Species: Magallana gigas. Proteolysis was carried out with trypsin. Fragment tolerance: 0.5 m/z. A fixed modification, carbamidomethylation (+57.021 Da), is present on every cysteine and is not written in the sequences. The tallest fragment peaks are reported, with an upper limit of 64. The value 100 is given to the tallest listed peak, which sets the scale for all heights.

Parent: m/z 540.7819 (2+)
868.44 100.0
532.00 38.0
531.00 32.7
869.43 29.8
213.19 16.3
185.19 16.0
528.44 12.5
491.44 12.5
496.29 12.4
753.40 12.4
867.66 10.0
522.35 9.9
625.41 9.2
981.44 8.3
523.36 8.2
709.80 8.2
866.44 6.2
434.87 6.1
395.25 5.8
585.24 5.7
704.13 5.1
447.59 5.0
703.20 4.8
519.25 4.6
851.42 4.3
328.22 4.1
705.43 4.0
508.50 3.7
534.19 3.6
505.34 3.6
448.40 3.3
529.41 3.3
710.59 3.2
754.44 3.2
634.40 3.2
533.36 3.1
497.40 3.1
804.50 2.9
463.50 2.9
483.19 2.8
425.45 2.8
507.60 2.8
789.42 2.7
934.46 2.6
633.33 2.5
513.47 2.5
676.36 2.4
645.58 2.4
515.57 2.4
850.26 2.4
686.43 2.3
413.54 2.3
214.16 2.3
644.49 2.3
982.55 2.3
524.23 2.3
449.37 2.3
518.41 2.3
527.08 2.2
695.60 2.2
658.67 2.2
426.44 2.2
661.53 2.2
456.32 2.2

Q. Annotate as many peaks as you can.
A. {"y3 +FTK": 395.25, "y4 +T": 496.29, "y5 +E": 625.41, "y6 +Q": 753.40, "y7 +D": 868.44, "y8 +L": 981.44, "y8++": 491.44, "b2 +VL": 213.19, "b3 +D": 328.22, "b4 +Q": 456.32, "b5 +E": 585.24, "b6 +T": 686.43, "b8 +FT": 934.46, "y7-NH3": 851.42, "a2": 185.19, "prec-H2O++": 532.00, "y4 isotope": 497.40, "y6 isotope": 754.44, "y7 isotope": 869.43, "y8 isotope": 982.55}

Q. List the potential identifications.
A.
- VLDQETFTK (secure, 99%)

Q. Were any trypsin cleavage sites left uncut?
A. No.

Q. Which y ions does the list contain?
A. y3, y4, y5, y6, y7 and y8.

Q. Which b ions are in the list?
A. b2, b3, b4, b5, b6 and b8.

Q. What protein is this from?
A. CAAX prenyl protease (CGI_10012540, K1QAA8), residues 46 to 54 (other genes whose proteins hold it: 1).